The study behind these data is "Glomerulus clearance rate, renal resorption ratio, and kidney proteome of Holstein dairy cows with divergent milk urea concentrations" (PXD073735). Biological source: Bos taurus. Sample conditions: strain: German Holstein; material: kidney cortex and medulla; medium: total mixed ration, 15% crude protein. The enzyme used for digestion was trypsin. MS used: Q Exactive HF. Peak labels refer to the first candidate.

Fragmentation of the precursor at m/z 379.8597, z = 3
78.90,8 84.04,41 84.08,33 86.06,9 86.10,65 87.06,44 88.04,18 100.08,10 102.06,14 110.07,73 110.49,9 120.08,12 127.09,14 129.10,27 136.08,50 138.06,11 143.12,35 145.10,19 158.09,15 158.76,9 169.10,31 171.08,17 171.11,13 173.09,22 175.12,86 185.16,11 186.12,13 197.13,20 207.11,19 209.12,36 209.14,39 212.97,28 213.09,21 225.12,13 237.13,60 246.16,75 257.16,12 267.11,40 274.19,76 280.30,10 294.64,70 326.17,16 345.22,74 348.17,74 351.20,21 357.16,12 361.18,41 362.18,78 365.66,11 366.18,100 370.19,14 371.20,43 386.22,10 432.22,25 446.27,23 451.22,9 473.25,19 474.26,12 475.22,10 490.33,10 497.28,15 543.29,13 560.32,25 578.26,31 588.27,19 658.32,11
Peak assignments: 175.12 (y1+) | 274.19 (y2+) | 345.22 (y3+) | 446.27 (y4+) | 560.32 (y5+) | 451.22 (y8++) | 237.13 (b2+) | 366.18 (b3+) | 578.26 (b5+) | 158.09 (y1-NH3+) | 257.16 (y2-NH3+) | 543.29 (y5-NH3+) | 658.32 (y6-NH3+) | 348.17 (b3-H2O+) | 209.14 (a2+) | 326.17 (internal-VEP) | 84.04 (Imm-E-H2O) | 87.06 (Imm-N) | 88.04 (Imm-D) | 102.06 (Imm-E) | 110.07 (Imm-H)
Best match: HVEPDNTAVR (confidence 99%)
PTMs: none
Calculated monoisotopic mass: 1136.5574 Da
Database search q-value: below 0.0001
Organism: Bos taurus
Observed mass: 1136.557 Da
Residues the ladder does not order: H1-V2, P4-D5